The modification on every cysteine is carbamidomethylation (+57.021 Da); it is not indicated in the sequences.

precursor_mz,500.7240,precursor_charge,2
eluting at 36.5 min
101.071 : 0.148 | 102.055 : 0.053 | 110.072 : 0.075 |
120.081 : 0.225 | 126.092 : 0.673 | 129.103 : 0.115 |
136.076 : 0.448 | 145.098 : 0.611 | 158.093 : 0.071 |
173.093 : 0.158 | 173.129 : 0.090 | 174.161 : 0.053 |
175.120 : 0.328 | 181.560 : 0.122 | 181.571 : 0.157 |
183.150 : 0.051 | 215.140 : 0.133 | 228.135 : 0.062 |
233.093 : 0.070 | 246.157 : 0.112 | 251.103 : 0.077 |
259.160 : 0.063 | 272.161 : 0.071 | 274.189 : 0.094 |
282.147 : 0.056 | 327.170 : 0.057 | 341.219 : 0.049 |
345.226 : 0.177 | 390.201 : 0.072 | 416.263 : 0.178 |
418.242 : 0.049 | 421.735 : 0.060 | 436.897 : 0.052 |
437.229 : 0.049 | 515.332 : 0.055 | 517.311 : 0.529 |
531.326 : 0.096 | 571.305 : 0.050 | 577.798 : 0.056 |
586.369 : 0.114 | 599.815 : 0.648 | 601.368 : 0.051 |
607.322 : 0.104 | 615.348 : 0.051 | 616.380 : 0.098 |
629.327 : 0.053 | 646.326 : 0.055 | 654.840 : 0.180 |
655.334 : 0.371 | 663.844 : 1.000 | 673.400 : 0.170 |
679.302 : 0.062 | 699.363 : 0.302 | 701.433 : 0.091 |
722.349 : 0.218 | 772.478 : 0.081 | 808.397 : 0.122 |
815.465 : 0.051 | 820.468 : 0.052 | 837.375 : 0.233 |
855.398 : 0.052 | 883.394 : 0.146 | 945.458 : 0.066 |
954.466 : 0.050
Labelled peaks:
ion	m/z
y1	175.120
y3	345.226
y5	607.322
y6	722.349
y7	837.375
y1-NH3	158.093
a2	251.103
F immonium	120.081
Y immonium	136.076
Best match: YDDFDGIR
Posterior probability: 0.99
Alternatives: none in contention
Molecular formula: C44H61N11O16 | Error: +3.7 ppm | Share of listed intensity explained: 19% | Protein match: Origin recognition complex subunit 6 (ORC6, P38826) | Position in protein: 386-393 | Taxon: Saccharomyces cerevisiae | Neutral mass: 999.433 Da | Stretches of unproven order: F4-D5, G6-I7

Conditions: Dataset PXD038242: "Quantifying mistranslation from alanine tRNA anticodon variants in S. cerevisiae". Source species: Saccharomyces cerevisiae. Recorded for this sample: material: cells; medium: medium lacking leucine and uracil. Digestion: trypsin. The peptide ions were fragmented by HCD; the mass spectrometer was Orbitrap Eclipse.